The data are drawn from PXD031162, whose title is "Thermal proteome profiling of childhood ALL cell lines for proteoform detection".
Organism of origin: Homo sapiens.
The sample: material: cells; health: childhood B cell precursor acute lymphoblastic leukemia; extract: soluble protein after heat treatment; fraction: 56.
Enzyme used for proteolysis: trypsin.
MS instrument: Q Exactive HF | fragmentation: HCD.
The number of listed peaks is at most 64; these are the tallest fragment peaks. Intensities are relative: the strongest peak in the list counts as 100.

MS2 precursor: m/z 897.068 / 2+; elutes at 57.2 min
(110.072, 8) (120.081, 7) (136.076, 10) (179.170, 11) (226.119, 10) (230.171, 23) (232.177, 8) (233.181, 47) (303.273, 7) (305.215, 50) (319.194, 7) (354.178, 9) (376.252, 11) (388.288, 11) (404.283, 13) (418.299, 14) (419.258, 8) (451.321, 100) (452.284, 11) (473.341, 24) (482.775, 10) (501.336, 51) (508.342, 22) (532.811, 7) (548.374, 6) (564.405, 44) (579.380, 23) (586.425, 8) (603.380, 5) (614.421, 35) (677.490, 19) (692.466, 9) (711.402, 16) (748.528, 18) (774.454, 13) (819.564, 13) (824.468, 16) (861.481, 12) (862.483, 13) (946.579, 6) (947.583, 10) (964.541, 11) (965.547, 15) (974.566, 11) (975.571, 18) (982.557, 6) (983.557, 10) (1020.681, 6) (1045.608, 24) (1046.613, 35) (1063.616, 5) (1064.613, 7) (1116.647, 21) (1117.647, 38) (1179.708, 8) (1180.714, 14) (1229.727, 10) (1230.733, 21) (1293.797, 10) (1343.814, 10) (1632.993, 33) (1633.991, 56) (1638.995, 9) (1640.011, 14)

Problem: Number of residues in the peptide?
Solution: 11 residues.

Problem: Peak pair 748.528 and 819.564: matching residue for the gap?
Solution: With a residue mass of 71.037, alanine (A) matches the gap of 71.036.

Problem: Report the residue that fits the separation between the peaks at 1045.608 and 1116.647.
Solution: The residue matching the gap of 71.039 is alanine (A), residue mass 71.037.

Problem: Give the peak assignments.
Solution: 451.32: y1, 564.41: y2, 677.49: y3, 748.53: y4, 819.56: y5, 1179.71: y8, 501.34: b2, 614.42: b3, 774.45: b4, 861.48: b5, 974.57: b6, 1045.61: b7, 1116.65: b8, 1229.73: b9, 473.34: a2, 586.43: a3, 946.58: a6, 305.22: whole tag, 862.48: b5 iso1

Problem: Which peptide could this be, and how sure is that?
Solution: (tmtpro)-PVIC(cam)SLAAIIK(tmtpro) (very high)

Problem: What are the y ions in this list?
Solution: y1, y2, y3, y4, y5 and y8.